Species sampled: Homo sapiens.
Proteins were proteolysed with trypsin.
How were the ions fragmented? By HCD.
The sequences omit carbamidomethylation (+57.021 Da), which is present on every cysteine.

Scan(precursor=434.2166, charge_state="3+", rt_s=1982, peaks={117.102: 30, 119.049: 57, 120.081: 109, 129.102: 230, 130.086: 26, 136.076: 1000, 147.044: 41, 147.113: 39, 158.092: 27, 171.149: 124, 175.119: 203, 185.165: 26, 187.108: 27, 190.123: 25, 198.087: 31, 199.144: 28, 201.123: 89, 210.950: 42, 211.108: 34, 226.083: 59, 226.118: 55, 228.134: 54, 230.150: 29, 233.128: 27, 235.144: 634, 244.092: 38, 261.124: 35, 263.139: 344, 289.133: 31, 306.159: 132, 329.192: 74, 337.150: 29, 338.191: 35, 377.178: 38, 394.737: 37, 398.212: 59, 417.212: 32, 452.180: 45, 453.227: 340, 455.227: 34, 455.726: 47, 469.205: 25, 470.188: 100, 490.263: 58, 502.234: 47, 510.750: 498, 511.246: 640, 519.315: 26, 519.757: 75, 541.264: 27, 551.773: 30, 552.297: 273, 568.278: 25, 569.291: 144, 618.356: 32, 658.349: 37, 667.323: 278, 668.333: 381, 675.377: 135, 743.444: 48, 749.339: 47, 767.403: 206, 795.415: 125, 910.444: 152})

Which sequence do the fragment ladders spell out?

Precursor m/z 434.2166, charge 3+, neutral mass 1299.628 Da.

y ions read from the C-terminal end; the starting point is water plus a proton (19.018):
y1 175.119: +156.101 = R
y2 306.159: +131.040 = M
y3 453.227: +147.068 = F
y4 552.297: +99.070 = V
y5 667.323: +115.026 = D
y6 795.415: +128.092 = K
y7 910.444: +115.029 = a gap consistent with D
Whole peptide (MH+) minus the last y ion: 390.19 = unidentified residues

b ions, from the N-terminus, starting at a proton (1.007):
b2 263.139: +262.132 = a gap consistent with V + Y
b? 749.339: +486.200 = unidentified residues

From b 263.139, y 910.444 and the neutral mass: 128.06 = Q

Partial sequence: <gap 262.132>Q<gap 115.029>KDVFMR.

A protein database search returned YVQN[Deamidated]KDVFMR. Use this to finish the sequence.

The gap of 262.132 is YV, calculated 262.132.
The gap of 115.029 is N[Deamidated], calculated 115.027.
The peptide's calculated mass is 1299.628 Da.

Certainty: near certain, 99%
Peaks accounted for: imm(F) (120.08) | imm(Y) (136.08) | y_1-NH3 (158.09) | y_1 (175.12) | VQ internal (228.13) | a_2 (235.14) | QN[Deamidated] internal (244.09) | b_2 (263.14) | y_2-NH3 (289.13) | y_2 (306.16) | y_6^2 (398.21) | y_3 (453.23) | y_7^2 (455.73) | KDVF internal (490.26) | y_8-H2O^2 (510.75) | y_8-NH3^2 (511.25) | y_8^2 (519.76) | y_4 (552.30) | y_9^2 (569.29) | y_5 (667.32) | b_6 (749.34) | y_6 (795.42) | y_7 (910.44)